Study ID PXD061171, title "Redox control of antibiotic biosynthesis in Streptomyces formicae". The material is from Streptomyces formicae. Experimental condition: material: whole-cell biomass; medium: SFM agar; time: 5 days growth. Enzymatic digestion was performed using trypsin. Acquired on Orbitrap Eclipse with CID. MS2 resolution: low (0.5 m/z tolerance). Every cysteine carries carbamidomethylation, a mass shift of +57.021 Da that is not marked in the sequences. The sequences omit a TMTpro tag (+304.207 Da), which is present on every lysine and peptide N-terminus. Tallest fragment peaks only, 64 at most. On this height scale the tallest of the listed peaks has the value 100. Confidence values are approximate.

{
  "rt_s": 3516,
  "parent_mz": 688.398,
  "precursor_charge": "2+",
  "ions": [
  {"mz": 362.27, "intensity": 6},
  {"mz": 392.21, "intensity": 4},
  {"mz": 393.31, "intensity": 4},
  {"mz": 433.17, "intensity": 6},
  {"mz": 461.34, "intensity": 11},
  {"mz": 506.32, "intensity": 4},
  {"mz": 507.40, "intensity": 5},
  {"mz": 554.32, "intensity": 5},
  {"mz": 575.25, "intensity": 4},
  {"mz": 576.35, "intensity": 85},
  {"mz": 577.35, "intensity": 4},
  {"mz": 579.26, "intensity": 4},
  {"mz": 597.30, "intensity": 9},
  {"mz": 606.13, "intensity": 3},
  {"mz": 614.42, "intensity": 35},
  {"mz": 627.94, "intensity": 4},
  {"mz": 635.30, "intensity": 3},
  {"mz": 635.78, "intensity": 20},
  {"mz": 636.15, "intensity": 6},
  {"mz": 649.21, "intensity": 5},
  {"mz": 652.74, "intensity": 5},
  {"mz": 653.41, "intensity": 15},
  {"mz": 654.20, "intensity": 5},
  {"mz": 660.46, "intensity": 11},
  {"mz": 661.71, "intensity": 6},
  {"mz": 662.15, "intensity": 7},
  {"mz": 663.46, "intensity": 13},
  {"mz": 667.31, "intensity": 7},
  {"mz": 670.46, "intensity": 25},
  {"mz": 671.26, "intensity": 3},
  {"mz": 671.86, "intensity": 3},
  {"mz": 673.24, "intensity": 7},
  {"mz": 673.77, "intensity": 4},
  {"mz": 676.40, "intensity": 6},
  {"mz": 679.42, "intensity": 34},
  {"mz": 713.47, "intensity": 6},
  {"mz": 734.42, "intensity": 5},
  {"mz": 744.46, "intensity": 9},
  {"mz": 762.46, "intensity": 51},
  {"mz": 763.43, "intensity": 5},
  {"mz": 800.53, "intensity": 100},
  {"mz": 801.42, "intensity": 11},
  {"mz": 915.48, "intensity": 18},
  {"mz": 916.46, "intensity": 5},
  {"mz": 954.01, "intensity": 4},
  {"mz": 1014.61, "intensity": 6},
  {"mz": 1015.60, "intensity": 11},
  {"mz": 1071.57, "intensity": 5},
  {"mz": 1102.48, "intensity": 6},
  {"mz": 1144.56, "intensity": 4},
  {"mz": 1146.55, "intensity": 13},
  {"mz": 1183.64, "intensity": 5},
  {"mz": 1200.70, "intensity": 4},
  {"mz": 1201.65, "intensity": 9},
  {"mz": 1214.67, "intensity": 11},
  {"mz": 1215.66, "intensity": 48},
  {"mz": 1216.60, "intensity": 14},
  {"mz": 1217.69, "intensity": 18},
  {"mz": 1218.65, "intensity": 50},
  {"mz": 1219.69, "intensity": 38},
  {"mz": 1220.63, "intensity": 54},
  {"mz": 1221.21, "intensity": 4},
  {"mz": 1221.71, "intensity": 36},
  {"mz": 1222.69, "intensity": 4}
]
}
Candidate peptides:
1. GVDSVPGVSVR, probability 99%
Chemical formula: C53[13C]7H103N15[15N]2O19 | Share of listed intensity explained: 47% | Bonds covered: 7 of 10 | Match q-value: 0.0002 | Protein: NTP pyrophosphohydrolase (KY5_6195c, A0A291QID4) | Protein positions: 62-72 | Order taken from the database: P6-V8, S9-V10
Interpreted peaks: {"800.53": "y8", "576.35": "b3", "762.46": "b5", "614.42": "y6", "679.42": "precursor-H2O^2", "915.48": "y9", "663.46": "b4", "1015.60": "b8", "801.42": "y8+i", "461.34": "b2", "597.30": "y6-NH3", "1201.65": "b10", "744.46": "b5-H2O", "1014.61": "y10", "713.47": "y7", "362.27": "b1", "734.42": "a5", "763.43": "b5+i", "1183.64": "b10-H2O", "577.35": "b3+i", "635.30": "a4"}